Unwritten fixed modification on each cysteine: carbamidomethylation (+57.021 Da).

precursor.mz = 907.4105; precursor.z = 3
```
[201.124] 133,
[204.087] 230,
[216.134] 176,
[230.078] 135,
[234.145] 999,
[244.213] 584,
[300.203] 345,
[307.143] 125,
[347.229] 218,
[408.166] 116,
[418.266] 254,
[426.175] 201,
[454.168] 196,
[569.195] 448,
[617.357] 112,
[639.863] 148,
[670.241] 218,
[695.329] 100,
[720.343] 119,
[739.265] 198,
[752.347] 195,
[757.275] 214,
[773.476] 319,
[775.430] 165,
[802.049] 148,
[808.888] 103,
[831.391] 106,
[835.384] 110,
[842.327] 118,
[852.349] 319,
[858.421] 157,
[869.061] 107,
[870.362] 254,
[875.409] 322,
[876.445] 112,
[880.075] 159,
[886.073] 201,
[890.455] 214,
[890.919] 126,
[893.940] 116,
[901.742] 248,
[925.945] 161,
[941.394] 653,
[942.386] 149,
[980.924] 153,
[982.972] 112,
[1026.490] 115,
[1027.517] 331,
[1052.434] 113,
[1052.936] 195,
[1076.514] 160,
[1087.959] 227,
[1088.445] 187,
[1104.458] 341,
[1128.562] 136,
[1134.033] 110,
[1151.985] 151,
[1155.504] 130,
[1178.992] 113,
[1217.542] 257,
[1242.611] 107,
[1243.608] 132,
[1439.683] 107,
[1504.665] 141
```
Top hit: DNSHDTSIAYINM(ox)NTHDSAAQAISK
Estimated probability: 99%
PTMs: oxidation on M13 | Chemical formula: C111H174N34O44S | Error: -1.7 ppm | Explained intensity: 68% | Bond coverage: 21 of 24 | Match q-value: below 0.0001 | Neutral mass: 2719.210 Da | Order not shown by the fragments: D1-N2, S18-A19, S24-K25
Annotated peaks:
234.145 → y2 +SK
347.229 → y3 +I
418.266 → y4 +A
617.357 → y6 +AQ
775.430 → y8 +SA
890.455 → y9 +D
1027.517 → y10 +H
1128.562 → y11 +T
1242.611 → y12 +N
695.329 → y13^2+ +M(ox)
752.347 → y14^2+ +N
808.888 → y15^2+ +I
925.945 → y17^2+ +AY
1076.514 → y20^2+ +TSI
1134.033 → y21^2+ +D
802.049 → y22^3+ +H
230.078 → b2 +DN
454.168 → b4 +SH
569.195 → b5 +D
670.241 → b6 +T
757.275 → b7 +S
870.362 → b8 +I
941.394 → b9 +A
1104.458 → b10 +Y
1217.542 → b11 +I
1052.434 → b19^2+
1087.959 → b20^2+ +A
1151.985 → b21^2+ +Q
216.134 → y2-18
201.124 → y4-17^2+
1439.683 → y14-64
720.343 → y14-64^2+
893.940 → y17-64^2+
739.265 → b7-18
852.349 → b8-18
1178.992 → b22-17^2+
426.175 → a4
886.073 → precursor-64^3+
901.742 → precursor-17^3+
1052.936 → b19^2+ iso1
1243.608 → y12 iso1

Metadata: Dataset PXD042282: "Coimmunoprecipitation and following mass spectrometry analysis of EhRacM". The sample analysed here came from Entamoeba histolytica HM-1:IMSS. Sample details: strain: HM-1:IMSS; material: trophozoites; genotype: empty vector (pEhEx-HA mock); treatment: DSP crosslinking; medium: BIS medium; extract: anti-HA co-immunoprecipitation eluate. The digestion used trypsin. Acquisition instrument: Orbitrap Fusion Lumos.